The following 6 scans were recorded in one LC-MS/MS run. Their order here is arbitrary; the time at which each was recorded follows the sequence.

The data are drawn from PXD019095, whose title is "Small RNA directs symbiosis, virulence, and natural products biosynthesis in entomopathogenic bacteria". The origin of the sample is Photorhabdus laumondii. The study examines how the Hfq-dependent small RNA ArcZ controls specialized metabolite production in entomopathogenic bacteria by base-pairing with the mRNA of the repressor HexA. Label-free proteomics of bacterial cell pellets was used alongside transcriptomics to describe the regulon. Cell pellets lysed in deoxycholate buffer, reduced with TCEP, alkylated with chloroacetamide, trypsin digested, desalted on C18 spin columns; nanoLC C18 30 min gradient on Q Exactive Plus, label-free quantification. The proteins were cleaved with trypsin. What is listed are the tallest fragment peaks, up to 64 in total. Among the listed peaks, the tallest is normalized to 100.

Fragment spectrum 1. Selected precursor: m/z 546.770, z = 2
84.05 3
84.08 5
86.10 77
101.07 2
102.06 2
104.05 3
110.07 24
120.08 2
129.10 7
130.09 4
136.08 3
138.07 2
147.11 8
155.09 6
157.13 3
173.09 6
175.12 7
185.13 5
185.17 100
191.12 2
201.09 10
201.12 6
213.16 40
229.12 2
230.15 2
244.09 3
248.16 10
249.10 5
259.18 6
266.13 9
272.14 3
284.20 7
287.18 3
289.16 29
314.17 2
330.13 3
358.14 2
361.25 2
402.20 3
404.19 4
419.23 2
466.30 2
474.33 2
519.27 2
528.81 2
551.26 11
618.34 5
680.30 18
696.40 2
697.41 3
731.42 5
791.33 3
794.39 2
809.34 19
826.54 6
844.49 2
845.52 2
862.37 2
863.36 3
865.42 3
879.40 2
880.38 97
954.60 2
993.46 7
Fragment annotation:
  175.12 y1+
  289.16 y2+
  404.19 y3+
  551.26 y4+
  680.30 y5+
  809.34 y6+
  880.38 y7+
  993.46 y8+
  213.16 b2+
  284.20 b3+
  272.14 y2-NH3+
  791.33 y6-H2O+
  862.37 y7-H2O+
  863.36 y7-NH3+
  185.17 a2+
  157.13 int IA-CO
  173.09 int AE-CO
  185.13 int IA
  201.09 int AE
  314.17 int IAE
  330.13 int AEE
  84.05 imm(E-H2O)
  86.10 imm(L/I)
  102.06 imm(E)
  120.08 imm(F)
Top candidate: VIAEEFN(deam)NR
Estimated confidence: confident
Not ruled out: n/a
Recorded at 23.7 min

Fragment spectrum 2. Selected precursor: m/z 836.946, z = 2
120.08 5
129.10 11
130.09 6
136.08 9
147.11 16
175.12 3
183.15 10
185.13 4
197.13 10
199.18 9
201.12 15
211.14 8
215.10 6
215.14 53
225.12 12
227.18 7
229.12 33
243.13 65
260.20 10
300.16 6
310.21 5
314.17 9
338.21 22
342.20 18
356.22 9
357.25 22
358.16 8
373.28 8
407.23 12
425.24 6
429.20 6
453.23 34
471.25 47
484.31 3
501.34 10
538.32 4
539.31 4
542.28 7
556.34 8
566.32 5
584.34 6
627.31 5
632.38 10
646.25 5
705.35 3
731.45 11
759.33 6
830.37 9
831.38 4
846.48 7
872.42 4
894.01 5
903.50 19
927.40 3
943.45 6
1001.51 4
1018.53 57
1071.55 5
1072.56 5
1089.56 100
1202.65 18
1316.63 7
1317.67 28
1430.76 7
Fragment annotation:
  147.11 y1+
  260.20 y2+
  373.28 y3+
  501.34 y4+
  632.38 y5+
  731.45 y6+
  846.48 y7+
  903.50 y8+
  1018.53 y9+
  1089.56 y10+
  1202.65 y11+
  1317.67 y12+
  1430.76 y13+
  243.13 b2+
  356.22 b3+
  471.25 b4+
  584.34 b5+
  129.10 y1-H2O+
  130.09 y1-NH3+
  484.31 y4-NH3+
  1071.55 y10-H2O+
  225.12 b2-H2O+
  338.21 b3-H2O+
  453.23 b4-H2O+
  566.32 b5-H2O+
  215.14 a2+
  556.34 a5+
  185.13 int IA
  199.18 int LL-CO
  201.12 int LD-CO
  215.10 int DV
  227.18 int LL
  229.12 int LD
  300.16 int DIA
  342.20 int LLD
  1072.56 y10-H2O+ isotope
Top candidate: ELLDIAN(deam)GDVMQLLK
Estimated confidence: confident
Not ruled out: n/a
Recorded at 71.0 min

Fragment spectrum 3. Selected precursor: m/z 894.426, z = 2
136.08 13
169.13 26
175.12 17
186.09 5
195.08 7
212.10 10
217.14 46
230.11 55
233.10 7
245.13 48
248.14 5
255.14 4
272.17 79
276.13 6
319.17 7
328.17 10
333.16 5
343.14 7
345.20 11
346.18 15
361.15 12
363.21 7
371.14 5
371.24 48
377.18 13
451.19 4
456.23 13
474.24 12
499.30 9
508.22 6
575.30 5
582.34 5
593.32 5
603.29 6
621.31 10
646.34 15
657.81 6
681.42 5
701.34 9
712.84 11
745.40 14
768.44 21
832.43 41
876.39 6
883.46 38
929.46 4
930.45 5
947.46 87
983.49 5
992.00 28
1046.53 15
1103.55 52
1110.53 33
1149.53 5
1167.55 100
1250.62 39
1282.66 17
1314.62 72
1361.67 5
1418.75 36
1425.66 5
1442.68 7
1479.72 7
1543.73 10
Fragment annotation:
  175.12 y1+
  272.17 y2+
  371.24 y3+
  499.30 y4+
  646.34 y5+
  745.40 y6+
  832.43 y7+
  947.46 y8+
  1110.53 y9+
  1167.55 y10+
  1314.62 y11+
  657.81 y11++
  1442.68 y12+
  1543.73 y13+
  245.13 b2+
  346.18 b3+
  474.24 b4+
  621.31 b5+
  255.14 y2-NH3+
  582.34 y5-CH4SO+
  768.44 y7-CH4SO+
  883.46 y8-CH4SO+
  929.46 y8-H2O+
  1046.53 y9-CH4SO+
  1103.55 y10-CH4SO+
  1149.53 y10-H2O+
  1250.62 y11-CH4SO+
  1425.66 y12-NH3+
  712.84 y12-H2O++
  1479.72 y13-CH4SO+
  328.17 b3-H2O+
  456.23 b4-H2O+
  603.29 b5-H2O+
  217.14 a2+
  593.32 a5+
  212.10 int TQ-H2O
  230.11 int TQ
  233.10 int MT
  248.14 int QF-CO
  276.13 int QF
  333.16 int QFG
  343.14 int MTQ-H2O
  361.15 int MTQ
  377.18 int TQF
  508.22 int MTQF
  136.08 imm(Y)
  930.45 y8-H2O+ isotope
Top candidate: LMTQFGYN(deam)SVM(ox)QVPR
Estimated confidence: confident
Not ruled out: n/a
Recorded at 41.7 min

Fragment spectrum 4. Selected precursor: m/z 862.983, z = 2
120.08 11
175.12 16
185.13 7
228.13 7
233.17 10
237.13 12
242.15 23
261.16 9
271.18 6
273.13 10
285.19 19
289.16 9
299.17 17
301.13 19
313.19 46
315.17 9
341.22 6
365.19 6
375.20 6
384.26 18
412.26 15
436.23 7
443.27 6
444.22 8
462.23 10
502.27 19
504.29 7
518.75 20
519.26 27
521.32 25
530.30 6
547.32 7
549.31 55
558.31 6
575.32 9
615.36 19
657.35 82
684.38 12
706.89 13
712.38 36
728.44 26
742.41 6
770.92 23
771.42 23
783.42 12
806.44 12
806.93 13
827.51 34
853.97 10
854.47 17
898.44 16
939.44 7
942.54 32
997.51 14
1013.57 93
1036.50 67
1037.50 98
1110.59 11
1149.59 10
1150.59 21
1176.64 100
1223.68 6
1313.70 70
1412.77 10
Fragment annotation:
  175.12 y1+
  289.16 y2+
  502.27 y4+
  615.36 y5+
  728.44 y6+
  827.51 y7+
  942.54 y8+
  1013.57 y9+
  1176.64 y10+
  1313.70 y11+
  657.35 y11++
  1412.77 y12+
  706.89 y12++
  742.41 y13++
  770.92 y14++
  806.44 y15++
  185.13 b2+
  242.15 b3+
  313.19 b4+
  412.26 b5+
  549.31 b6+
  712.38 b7+
  783.42 b8+
  898.44 b9+
  997.51 b10+
  1110.59 b11+
  1223.68 b12+
  285.19 a4+
  384.26 a5+
  521.32 a6+
  684.38 a7+
  853.97 precursor-H2O++
  854.47 precursor-NH3++
  228.13 int IN
  237.13 int VH
  273.13 int HY-CO
  299.17 int AGAV
  301.13 int HY
  341.22 int IIN
  365.19 int GAVH
  771.42 y14++ isotope
  806.93 y15++ isotope
Top candidate: LAGAVHYADVIINVNR
Estimated confidence: fairly confident
Not ruled out: n/a
Recorded at 45.1 min

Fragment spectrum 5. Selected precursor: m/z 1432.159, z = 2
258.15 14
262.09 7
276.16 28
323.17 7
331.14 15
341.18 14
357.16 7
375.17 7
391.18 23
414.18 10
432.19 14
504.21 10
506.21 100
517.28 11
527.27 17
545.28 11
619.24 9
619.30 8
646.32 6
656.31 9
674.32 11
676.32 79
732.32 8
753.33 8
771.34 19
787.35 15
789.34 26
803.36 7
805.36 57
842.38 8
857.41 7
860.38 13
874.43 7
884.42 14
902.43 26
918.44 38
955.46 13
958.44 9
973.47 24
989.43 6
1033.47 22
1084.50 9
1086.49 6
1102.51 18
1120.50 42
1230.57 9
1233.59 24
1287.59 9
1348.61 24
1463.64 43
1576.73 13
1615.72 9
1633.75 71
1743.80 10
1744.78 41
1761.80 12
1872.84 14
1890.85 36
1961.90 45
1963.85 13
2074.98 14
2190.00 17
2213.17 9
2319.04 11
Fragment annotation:
  276.16 y2+
  391.18 y3+
  506.21 y4+
  619.30 y5+
  676.32 y6+
  805.36 y7+
  918.44 y8+
  1033.47 y9+
  1120.50 y10+
  1233.59 y11+
  1348.61 y12+
  1463.64 y13+
  732.32 y13++
  1576.73 y14+
  1633.75 y15+
  1761.80 y16+
  1890.85 y17+
  1961.90 y18+
  2074.98 y19+
  2190.00 y20+
  2319.04 y21+
  331.14 b3+
  432.19 b4+
  545.28 b5+
  674.32 b6+
  789.34 b7+
  902.43 b8+
  973.47 b9+
  1102.51 b10+
  1230.57 b11+
  1287.59 b12+
  1743.80 b16+
  258.15 y2-H2O+
  787.35 y7-H2O+
  1615.72 y15-H2O+
  1744.78 y16-NH3+
  1872.84 y17-H2O+
  1086.49 y20-H2O++
  414.18 b4-H2O+
  527.27 b5-H2O+
  656.31 b6-H2O+
  771.34 b7-H2O+
  884.42 b8-H2O+
  955.46 b9-H2O+
  1084.50 b10-H2O+
  517.28 a5+
  646.32 a6+
  874.43 a8+
  262.09 int C(cam)T
  357.16 int IC(cam)T-H2O
  375.17 int IC(cam)T
  504.21 int C(cam)TLE
Top candidate: GIC(cam)TLEDLAEQGIDDLSDIEGLN(deam)DEK
Estimated confidence: confident
Not ruled out: n/a
Recorded at 81.0 min

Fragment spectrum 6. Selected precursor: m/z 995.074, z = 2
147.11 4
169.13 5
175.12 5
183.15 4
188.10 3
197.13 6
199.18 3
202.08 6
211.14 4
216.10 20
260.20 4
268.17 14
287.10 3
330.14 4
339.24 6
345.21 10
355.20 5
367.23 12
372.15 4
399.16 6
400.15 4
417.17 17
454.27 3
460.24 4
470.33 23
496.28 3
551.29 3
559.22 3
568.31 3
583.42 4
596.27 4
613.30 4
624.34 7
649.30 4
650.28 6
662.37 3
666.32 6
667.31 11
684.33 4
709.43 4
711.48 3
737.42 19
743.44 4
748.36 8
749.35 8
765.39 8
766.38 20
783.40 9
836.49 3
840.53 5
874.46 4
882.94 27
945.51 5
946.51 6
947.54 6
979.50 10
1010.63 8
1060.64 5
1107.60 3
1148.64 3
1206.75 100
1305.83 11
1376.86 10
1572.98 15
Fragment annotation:
  147.11 y1+
  260.20 y2+
  470.33 y4+
  583.42 y5+
  711.48 y6+
  840.53 y7+
  1010.63 y9+
  1206.75 y11+
  1305.83 y12+
  1376.86 y13+
  1572.98 y15+
  216.10 b2+
  330.14 b3+
  417.17 b4+
  613.30 b6+
  684.33 b7+
  783.40 b8+
  399.16 b4-H2O+
  400.15 b4-NH3+
  596.27 b6-NH3+
  666.32 b7-H2O+
  667.31 b7-NH3+
  765.39 b8-H2O+
  766.38 b8-NH3+
  188.10 a2+
  169.13 int PV-CO
  183.15 int LP-CO
  197.13 int PV
  202.08 int NS
  211.14 int LP
  268.17 int PVA
  355.20 int SPVA
  367.23 int PVAV
  496.28 int PVGIE
  624.34 int PVGIEQ
Top candidate: NTNSPVAVPVGIEQLPILK
Estimated confidence: confident
Not ruled out: n/a
Recorded at 68.6 min